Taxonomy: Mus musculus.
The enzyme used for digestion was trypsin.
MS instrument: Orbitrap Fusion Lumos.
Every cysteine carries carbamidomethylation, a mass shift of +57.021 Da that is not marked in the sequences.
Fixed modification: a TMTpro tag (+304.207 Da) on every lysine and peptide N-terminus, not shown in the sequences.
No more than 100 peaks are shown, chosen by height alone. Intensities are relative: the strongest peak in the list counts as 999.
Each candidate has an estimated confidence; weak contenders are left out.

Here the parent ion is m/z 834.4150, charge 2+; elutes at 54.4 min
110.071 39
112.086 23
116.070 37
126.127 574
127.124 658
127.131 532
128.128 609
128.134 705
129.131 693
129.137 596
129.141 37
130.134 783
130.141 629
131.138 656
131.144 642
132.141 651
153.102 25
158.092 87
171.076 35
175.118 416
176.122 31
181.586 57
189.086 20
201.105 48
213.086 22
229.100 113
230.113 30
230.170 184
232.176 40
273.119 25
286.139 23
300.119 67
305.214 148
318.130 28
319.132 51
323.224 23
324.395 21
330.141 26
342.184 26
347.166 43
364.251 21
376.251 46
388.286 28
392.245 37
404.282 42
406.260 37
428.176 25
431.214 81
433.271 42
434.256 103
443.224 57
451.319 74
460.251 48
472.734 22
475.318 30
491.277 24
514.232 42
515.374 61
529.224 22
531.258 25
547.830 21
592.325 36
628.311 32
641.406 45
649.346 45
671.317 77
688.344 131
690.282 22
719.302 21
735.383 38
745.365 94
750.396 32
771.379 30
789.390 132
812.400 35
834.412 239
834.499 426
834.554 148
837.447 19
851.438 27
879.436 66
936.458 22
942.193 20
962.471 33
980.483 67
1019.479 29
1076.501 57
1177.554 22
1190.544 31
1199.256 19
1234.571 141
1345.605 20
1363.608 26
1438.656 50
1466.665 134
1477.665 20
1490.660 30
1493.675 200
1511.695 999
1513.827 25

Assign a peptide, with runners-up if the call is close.
1) EGTGTETPMIGDR: 99%

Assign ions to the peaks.
112.086 is imm. R-NH3, 126.127 is reporter ion, 127.124 is reporter ion, 127.131 is reporter ion, 128.128 is reporter ion, 128.134 is reporter ion, 129.131 is reporter ion, 129.137 is reporter ion, 129.141 is reporter ion, 130.134 is reporter ion, 130.141 is reporter ion, 131.138 is reporter ion, 131.144 is reporter ion, 132.141 is reporter ion, 158.092 is y1-NH3+, 175.118 is y1+, 176.122 is y1+ 13C, 273.119 is y2-NH3+, 286.139 is int. IGD, 305.214 is whole tag, 330.141 is y3-NH3+, 342.184 is int. PMI, 347.166 is y3+, 406.260 is a1+, 434.256 is b1+, 443.224 is y4-NH3+, 460.251 is y4+, 491.277 is b2+, 514.232 is int. PMIGD, 592.325 is b3+, 649.346 is b4+, 671.317 is y6-NH3+, 688.344 is y6+, 750.396 is b5+, 771.379 is y7-H2O+, 789.390 is y7+, 834.412 is precursor++, 851.438 is a6+, 879.436 is b6+, 962.471 is b7-H2O+, 980.483 is b7+, 1019.479 is y9+, 1076.501 is y10+, 1177.554 is y11+, 1234.571 is y12+

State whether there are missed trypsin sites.
No missed cleavages.

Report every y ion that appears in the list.
y1, y3, y4, y6, y7, y9, y10, y11 and y12.

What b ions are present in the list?
b1, b2, b3, b4, b5, b6 and b7.